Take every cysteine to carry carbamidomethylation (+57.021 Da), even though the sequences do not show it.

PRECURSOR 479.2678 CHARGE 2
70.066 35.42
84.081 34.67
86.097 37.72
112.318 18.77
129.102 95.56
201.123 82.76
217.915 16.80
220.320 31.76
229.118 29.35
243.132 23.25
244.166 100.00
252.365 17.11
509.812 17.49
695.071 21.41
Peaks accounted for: none made
What it could be: unknown

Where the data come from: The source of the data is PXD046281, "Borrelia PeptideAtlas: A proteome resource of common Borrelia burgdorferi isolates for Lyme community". Sample species: Borreliella burgdorferi. The sample: strain: B31-5A4; method: Q Exactive.